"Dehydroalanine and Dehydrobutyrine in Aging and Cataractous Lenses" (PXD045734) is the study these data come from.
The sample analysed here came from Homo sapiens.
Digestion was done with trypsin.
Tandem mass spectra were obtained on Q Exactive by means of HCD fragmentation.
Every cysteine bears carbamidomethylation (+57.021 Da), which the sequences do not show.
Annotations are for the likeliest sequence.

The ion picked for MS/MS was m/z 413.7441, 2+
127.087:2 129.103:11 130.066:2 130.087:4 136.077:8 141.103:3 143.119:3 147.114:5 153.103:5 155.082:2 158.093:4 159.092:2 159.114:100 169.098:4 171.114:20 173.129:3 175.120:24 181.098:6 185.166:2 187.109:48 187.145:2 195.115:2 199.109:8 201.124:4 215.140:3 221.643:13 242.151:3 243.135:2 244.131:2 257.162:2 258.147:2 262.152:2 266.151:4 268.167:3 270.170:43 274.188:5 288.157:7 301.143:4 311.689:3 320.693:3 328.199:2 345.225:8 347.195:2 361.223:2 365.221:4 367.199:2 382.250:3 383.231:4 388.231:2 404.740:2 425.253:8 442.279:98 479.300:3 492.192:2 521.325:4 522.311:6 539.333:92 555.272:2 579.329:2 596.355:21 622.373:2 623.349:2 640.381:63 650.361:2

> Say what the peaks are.
int. AV-CO at 143.119; y1-NH3 at 158.093; a2 at 159.114; b2-H2O at 169.098; int. AV at 171.114; int. VT-CO at 173.129; y1 at 175.120; int. TP-H2O at 181.098; b2 at 187.109; int. PP at 195.115; int. TP at 199.109; int. VT at 201.124; y4²⁺ at 221.643; y2-NH3 at 257.162; int. PPA at 266.151; int. PAV at 268.167; y5²⁺ at 270.170; y2 at 274.188; b3 at 288.157; y6-H2O²⁺ at 311.689; y6²⁺ at 320.693; y3-NH3 at 328.199; y3 at 345.225; y7-H2O²⁺ at 361.223; int. PPAV at 365.221; b4-H2O at 367.199; precursor-H2O²⁺ at 404.740; y4-NH3 at 425.253; y4 at 442.279; y5-NH3 at 522.311; y5 at 539.333; y6-H2O at 622.373; y6-NH3 at 623.349; y6 at 640.381

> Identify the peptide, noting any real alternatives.
SVTPPAVR
Estimated probability: 99%